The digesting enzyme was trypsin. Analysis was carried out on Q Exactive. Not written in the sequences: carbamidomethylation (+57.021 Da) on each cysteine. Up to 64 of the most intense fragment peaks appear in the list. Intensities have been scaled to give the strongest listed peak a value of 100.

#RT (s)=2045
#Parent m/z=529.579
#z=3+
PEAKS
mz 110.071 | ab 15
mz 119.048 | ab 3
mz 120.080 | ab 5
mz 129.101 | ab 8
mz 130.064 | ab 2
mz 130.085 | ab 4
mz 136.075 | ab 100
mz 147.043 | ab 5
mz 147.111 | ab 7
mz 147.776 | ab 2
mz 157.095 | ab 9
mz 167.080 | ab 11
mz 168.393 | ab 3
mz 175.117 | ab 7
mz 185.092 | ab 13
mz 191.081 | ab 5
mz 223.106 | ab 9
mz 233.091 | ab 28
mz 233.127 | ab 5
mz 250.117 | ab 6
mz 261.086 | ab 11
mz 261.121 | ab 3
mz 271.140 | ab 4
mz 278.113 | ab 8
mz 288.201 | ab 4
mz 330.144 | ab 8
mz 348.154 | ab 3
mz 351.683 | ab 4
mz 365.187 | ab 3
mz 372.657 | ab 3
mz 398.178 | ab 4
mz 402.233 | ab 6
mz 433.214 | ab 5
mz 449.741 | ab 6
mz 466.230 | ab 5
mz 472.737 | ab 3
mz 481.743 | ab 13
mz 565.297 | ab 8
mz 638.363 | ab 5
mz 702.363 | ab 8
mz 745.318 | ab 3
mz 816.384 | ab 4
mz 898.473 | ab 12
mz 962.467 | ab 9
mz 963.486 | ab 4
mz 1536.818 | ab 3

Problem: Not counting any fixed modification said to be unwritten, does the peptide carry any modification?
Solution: Yes, the peptide carries oxidation on M11.

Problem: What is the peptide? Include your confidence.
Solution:
1. YNPSYPYHVTM(ox)AK 99%

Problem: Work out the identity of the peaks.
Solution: y1 147.11, y3 365.19, y4 466.23, y5 565.30, y6 702.36, y6^2 351.68, y7^2 433.21, y8 962.47, y8^2 481.74, b2 278.11, y1-H2O 129.10, y1-NH3 130.09, y3-NH3 348.15, y4-CH4SO 402.23, y6-CH4SO 638.36, y8-CH4SO 898.47, y8-CH4SO^2 449.74, y8-H2O^2 472.74, b2-NH3 261.09, a2 250.12, int. PS-CO 157.10, int. PS-H2O 167.08, int. PS 185.09, int. YP-CO 233.13, int. YP 261.12, int. PYH 398.18, imm H 110.07, imm Y 136.08